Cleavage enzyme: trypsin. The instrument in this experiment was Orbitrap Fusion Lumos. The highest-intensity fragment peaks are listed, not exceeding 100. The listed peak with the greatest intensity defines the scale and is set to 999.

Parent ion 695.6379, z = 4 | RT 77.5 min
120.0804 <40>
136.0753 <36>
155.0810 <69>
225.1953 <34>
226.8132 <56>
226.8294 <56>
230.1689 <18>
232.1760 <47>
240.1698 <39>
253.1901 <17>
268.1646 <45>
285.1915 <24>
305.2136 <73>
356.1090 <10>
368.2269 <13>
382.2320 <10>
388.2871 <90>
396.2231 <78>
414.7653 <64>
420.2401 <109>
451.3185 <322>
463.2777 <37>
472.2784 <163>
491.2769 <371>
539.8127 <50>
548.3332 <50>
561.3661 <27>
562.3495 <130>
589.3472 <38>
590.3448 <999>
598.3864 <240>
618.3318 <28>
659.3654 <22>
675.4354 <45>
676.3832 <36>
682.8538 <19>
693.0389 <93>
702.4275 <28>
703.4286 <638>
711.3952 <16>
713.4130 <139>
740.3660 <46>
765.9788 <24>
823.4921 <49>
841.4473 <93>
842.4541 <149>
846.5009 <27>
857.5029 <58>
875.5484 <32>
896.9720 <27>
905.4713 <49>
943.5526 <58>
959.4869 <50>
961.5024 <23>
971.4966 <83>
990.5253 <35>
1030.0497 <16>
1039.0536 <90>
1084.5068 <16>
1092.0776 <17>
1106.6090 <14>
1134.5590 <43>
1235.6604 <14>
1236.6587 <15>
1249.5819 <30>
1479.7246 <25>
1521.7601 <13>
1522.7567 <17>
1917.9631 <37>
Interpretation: [+304.2071]-DAVIPGLQK[+304.2071]DYEEDFK[+304.2071] (50%); alternatively [+304.2071]-DAVIPGIQK[+304.2071]DYEEDFK[+304.2071] (50%)
Mass alone cannot separate the I and L versions.
Measured neutral mass: 2778.522 Da
Labelled peaks under the best match:
y1	451.3185
y2	598.3864
y3	713.4130
y4	842.4541
y5	971.4966
y6	1134.5590
y7	1249.5819
y8++	841.4473
y9++	905.4713
y11++	990.5253
y12++	1039.0536
y12+++	693.0389
b1	420.2401
b2	491.2769
b3	590.3448
b4	703.4286
b6	857.5029
b9++	765.9788
b10++	823.4921
y12-H2O++	1030.0497
a2	463.2777
a3	562.3495
a4	675.4354
internal-PG	155.0810
internal-IPG	268.1646
internal-PGLQ	396.2231
internal-K[+304.2071]D	548.3332
internal-QK[+304.2071]	561.3661
internal-K[+304.2071]DY	711.3952
internal-PGLQK[+304.2071]D	943.5526
immonium F	120.0804
immonium Y	136.0753
intact tag	305.2136